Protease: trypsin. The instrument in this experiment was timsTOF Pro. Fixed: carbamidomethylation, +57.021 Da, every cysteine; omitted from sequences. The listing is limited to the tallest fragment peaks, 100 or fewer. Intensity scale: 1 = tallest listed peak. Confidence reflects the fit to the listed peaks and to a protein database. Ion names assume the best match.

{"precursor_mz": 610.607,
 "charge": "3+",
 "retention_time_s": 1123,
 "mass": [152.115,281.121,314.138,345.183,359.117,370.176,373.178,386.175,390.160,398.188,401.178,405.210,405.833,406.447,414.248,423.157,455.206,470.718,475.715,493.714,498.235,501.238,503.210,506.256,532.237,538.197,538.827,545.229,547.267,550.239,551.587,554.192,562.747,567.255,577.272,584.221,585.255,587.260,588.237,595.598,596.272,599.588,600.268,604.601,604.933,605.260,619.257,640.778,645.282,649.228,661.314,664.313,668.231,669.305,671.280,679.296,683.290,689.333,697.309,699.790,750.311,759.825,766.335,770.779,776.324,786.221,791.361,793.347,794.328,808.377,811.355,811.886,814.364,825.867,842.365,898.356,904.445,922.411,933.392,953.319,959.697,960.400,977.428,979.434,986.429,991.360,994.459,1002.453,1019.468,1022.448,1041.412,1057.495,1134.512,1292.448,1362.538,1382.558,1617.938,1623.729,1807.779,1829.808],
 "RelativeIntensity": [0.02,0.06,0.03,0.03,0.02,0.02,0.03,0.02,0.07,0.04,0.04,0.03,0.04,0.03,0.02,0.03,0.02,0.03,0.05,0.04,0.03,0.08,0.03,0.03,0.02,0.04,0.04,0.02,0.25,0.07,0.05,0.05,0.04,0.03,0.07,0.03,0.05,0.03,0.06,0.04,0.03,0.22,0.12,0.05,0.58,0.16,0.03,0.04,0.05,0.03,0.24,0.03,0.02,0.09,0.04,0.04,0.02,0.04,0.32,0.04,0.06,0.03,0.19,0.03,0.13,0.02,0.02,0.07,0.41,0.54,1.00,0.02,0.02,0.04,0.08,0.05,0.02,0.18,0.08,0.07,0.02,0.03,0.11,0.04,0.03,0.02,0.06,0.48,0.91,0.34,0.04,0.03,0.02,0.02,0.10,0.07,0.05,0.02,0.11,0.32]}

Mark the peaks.
m/z 811.36: b6
m/z 1019.47: y9
m/z 604.93: p-NH3 3+
m/z 808.38: y7
m/z 1002.45: y9-NH3
m/z 794.33: b6-NH3
m/z 1022.45: b8
m/z 1829.81: p
m/z 697.31: b5
m/z 547.27: y5
m/z 661.31: y6
m/z 922.41: y8
m/z 842.37: b14 2+
m/z 501.24: y9-H2O 2+
m/z 793.35: b6-H2O
m/z 994.46: a8
m/z 588.24: internal-PNFND
m/z 585.26: b9 2+
m/z 604.60: p-H2O 3+
m/z 679.30: b5-H2O
m/z 699.79: b11 2+
m/z 503.21: b8-NH3 2+
m/z 567.26: y10 2+
m/z 405.21: b3
m/z 791.36: y7-NH3
m/z 359.12: internal-NDE

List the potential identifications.
FKEEYNPNFNDEGVK
Match probability: 99%